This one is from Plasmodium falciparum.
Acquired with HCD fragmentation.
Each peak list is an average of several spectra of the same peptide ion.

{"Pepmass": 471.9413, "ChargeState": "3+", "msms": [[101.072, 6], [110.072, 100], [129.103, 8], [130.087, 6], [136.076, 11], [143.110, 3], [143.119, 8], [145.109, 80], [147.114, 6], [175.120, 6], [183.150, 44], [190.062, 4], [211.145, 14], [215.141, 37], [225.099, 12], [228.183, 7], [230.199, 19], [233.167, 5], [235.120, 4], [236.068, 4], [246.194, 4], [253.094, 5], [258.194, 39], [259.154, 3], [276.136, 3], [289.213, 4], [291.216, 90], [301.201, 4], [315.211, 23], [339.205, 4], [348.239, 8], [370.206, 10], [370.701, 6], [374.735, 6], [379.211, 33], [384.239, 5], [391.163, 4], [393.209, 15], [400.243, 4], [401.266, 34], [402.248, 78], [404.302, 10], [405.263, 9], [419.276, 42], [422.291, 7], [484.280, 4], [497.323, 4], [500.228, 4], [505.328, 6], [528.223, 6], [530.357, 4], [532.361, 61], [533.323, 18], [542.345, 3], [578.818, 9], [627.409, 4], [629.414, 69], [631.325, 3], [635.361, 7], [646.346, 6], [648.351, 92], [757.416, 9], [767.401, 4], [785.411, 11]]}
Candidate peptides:
* [iTRAQ4plex]-IFQDHPLQK[iTRAQ4plex] [near certain, 99%]
Share of listed intensity explained: 79% | Bond coverage: 8 of 8 | Order not shown by the fragments: none
Peak annotations: 101.072: imm Q, 110.072: imm H, 145.109: intact tag, 183.150: int. PL-CO, 211.145: int. PL, 225.099: int. DH-CO, 230.199: a1+, 235.120: int. HP, 253.094: int. DH, 258.194: b1+, 276.136: int. FQ, 291.216: y1+, 315.211: y4++, 339.205: int. PLQ, 391.163: int. FQD, 393.209: b5++, 401.266: y2-H2O+, 402.248: y2-NH3+, 405.263: b2+, 419.276: y2+, 505.328: a3+, 528.223: int. FQDH, 532.361: y3+, 533.323: b3+, 578.818: y8++, 629.414: y4+, 631.325: b4-NH3+, 648.351: b4+, 757.416: a5+, 767.401: b5-H2O+, 785.411: b5+